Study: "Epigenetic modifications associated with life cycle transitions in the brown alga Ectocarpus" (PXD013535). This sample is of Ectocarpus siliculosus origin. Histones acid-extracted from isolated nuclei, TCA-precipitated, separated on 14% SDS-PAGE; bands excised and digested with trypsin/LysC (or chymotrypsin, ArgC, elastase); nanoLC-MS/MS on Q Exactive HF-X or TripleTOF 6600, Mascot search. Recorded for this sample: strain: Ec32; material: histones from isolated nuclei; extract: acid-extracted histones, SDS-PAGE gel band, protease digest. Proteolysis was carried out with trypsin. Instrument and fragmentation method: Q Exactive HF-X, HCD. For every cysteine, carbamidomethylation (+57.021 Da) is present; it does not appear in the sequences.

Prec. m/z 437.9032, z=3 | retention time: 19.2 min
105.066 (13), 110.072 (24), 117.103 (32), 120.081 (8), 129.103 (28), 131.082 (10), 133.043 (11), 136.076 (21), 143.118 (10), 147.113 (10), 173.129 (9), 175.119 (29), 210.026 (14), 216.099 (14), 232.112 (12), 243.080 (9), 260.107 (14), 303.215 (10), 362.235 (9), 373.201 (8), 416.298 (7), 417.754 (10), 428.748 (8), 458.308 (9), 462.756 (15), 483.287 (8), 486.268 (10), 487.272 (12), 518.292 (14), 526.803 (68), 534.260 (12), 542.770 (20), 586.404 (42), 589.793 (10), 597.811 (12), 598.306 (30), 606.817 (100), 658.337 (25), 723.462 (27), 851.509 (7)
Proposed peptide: VCSNQHGLIRK
Confidence in the match: confident, 99%
PTMs: only the fixed ones
Elemental formula: C54H94N20O16S
Precursor mass error: +0.0 ppm
Explained intensity: 59%
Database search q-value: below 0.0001
From protein: Similar to ribosomal protein S29 (Esi_0134_0071, D7FJK2)
Observed mass: 1310.688 Da
Peak annotations:
105.066 13 n/a
110.072 24 immonium H
117.103 32 n/a
120.081 8 n/a
129.103 28 y1-H2O
131.082 10 n/a
133.043 11 immonium C(cam)
136.076 21 n/a
143.118 10 n/a
147.113 10 y1
173.129 9 n/a
175.119 29 n/a
210.026 14 n/a
216.099 14 n/a
232.112 12 a2
243.080 9 n/a
260.107 14 b2
303.215 10 y2
362.235 9 y6 2+
373.201 8 n/a
416.298 7 y3
417.754 10 y7-NH3 2+
428.748 8 n/a
458.308 9 n/a
462.756 15 n/a
483.287 8 y8 2+
486.268 10 n/a
487.272 12 n/a
518.292 14 y9-NH3 2+
526.803 68 y9 2+
534.260 12 n/a
542.770 20 n/a
586.404 42 y5
589.793 10 n/a
597.811 12 y10-H2O 2+
598.306 30 y10-NH3 2+
606.817 100 y10 2+
658.337 25 n/a
723.462 27 y6
851.509 7 n/a